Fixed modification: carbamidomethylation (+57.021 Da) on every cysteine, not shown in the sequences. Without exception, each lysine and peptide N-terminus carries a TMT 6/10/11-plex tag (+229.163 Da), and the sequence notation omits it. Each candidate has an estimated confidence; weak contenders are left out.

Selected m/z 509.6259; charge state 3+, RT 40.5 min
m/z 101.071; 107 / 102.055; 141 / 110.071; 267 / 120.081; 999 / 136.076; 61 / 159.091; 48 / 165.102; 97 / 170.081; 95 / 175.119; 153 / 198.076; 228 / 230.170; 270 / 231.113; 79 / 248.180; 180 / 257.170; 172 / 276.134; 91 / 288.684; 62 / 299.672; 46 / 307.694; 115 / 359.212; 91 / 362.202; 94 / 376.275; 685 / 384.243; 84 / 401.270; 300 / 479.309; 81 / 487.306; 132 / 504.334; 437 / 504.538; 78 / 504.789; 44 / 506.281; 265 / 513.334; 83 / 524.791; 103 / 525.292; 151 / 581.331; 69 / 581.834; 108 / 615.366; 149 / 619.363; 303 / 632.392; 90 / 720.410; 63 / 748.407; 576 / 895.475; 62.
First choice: EFLEFQQK [99%]
PTMs: only the fixed ones; Monoisotopic mass: 1525.8546 Da; Intensity explained: 61%; Bonds covered: 7 of 7; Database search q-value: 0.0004; Measured neutral mass: 1525.856 Da
Ion assignments:
m/z 101.071; 107 <imm Q> / 102.055; 141 <imm E> / 110.071; 267 <unassigned> / 120.081; 999 <imm F> / 136.076; 61 <unassigned> / 159.091; 48 <unassigned> / 165.102; 97 <unassigned> / 170.081; 95 <unassigned> / 175.119; 153 <unassigned> / 198.076; 228 <unassigned> / 230.170; 270 <whole tag> / 231.113; 79 <unassigned> / 248.180; 180 <unassigned> / 257.170; 172 <unassigned> / 276.134; 91 <int. FQ> / 288.684; 62 <unassigned> / 299.672; 46 <unassigned> / 307.694; 115 <unassigned> / 359.212; 91 <b1> / 362.202; 94 <unassigned> / 376.275; 685 <y1> / 384.243; 84 <unassigned> / 401.270; 300 <unassigned> / 479.309; 81 <unassigned> / 487.306; 132 <y2-NH3> / 504.334; 437 <y2> / 504.538; 78 <unassigned> / 504.789; 44 <unassigned> / 506.281; 265 <b2> / 513.334; 83 <unassigned> / 524.791; 103 <unassigned> / 525.292; 151 <unassigned> / 581.331; 69 <unassigned> / 581.834; 108 <unassigned> / 615.366; 149 <y3-NH3> / 619.363; 303 <b3> / 632.392; 90 <y3> / 720.410; 63 <a4> / 748.407; 576 <b4> / 895.475; 62 <b5>.

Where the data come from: The sample analysed here came from Oceanidesulfovibrio marinus. Sample conditions: run type: fraction series; strain: CS1; material: cells. The digest was prepared with trypsin. The instrument was Q Exactive Plus, and the fragmentation method was HCD.